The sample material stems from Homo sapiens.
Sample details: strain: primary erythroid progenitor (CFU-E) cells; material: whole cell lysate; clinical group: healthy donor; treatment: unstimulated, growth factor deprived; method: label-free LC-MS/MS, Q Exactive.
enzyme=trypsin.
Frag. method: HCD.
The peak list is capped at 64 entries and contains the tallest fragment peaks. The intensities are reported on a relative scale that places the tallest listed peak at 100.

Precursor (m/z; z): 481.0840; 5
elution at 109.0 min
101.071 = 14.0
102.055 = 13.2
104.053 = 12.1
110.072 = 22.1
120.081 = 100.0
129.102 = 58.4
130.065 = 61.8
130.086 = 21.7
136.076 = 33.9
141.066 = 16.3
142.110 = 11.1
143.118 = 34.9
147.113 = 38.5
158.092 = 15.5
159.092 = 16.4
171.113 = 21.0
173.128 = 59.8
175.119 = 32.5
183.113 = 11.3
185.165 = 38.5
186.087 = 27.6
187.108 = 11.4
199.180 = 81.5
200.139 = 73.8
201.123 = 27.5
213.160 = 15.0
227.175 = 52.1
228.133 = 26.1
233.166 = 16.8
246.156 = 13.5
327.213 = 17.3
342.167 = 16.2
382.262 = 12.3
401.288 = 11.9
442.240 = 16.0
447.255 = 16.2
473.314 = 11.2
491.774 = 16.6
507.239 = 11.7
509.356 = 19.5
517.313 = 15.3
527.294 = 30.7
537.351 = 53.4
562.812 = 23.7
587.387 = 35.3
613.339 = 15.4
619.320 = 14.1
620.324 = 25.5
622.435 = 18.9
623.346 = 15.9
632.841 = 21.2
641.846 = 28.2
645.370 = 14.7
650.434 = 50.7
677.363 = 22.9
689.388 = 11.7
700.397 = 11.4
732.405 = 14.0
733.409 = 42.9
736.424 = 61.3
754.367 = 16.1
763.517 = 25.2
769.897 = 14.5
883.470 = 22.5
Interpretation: GRLPLLLVANAGTAAVGHTDKIGR at M+1 [very likely, 90%]
Mods: none
Chemical formula: C105H182N34O30
Explained intensity: 30%
Bond coverage: 15 of 23
Precursor neutral mass: 2400.384 Da (M+1 peak)
Annotated peaks:
110.072  imm H
158.092  y1-NH3
175.119  y1
228.133  internal AVG
327.213  b3
382.262  b7++
442.240  y8++
473.314  y4
491.774  y9++
509.356  a5
527.294  y10++
537.351  b5
562.812  y11++
613.339  y12++
622.435  a6
632.841  y13-H2O++
641.846  y13++
650.434  b6
677.363  y14++
689.388  y6
763.517  b7
769.897  y16++
883.470  y8